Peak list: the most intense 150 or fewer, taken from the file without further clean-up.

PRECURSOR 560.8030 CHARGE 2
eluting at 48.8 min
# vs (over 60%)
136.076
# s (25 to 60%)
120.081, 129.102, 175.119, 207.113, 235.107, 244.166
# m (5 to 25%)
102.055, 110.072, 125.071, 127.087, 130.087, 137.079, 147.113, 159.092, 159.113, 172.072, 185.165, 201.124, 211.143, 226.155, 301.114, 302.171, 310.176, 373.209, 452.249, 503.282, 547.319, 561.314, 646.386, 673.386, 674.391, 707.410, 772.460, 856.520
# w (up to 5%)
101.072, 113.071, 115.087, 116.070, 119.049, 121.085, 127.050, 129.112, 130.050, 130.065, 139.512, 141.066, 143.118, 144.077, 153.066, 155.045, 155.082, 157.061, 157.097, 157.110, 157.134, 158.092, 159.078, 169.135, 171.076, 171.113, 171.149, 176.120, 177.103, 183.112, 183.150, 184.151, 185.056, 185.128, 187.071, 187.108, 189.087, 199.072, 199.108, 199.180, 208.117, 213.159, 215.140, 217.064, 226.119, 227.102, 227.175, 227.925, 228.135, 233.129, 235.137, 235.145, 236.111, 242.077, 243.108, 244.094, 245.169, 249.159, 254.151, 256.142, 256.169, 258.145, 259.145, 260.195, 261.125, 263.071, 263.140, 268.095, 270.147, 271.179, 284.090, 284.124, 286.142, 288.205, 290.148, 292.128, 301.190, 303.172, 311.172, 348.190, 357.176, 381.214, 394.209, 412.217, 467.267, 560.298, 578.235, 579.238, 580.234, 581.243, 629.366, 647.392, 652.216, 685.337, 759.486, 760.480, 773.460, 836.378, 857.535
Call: NGEIGVVASFK [secure, 98%]
Modifications: none
Calculated monoisotopic mass: 1119.5924 Da
Precursor mass error: -0.9 ppm
Matched intensity: 21%
Backbone bonds with an ion: 6 of 10
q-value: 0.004
Protein match: Acyl-CoA dehydrogenase/oxidase N-terminal domain-containing protein (PTTT1_LOCUS48436, A0A8J9SFM7)
Position in protein: 209-219
Peaks accounted for:
| m/z | ion |
|---|---|
| 102.06 | immonium E |
| 120.08 | immonium F |
| 121.09 | immonium F iso1 |
| 129.10 | y1-H2O |
| 130.09 | y1-NH3 |
| 144.08 | a2 |
| 147.11 | y1 |
| 155.05 | b2-NH3 |
| 172.07 | b2 |
| 284.09 | b3-NH3 |
| 301.11 | b3 |
| 381.21 | y3 |
| 452.25 | y4 |
| 707.41 | y7 |

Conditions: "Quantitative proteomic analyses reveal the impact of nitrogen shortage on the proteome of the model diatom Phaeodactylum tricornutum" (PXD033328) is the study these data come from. Organism(s): Phaeodactylum tricornutum. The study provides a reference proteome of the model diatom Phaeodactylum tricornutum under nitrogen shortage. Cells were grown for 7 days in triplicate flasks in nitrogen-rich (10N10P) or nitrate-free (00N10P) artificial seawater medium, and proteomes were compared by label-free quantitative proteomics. Recorded for this sample: strain: Pt1 CCMP2561; material: cells; time: 7 days. Digestion of the proteins employed trypsin. Peptides were fragmented with HCD and the spectra were recorded on Q Exactive HF.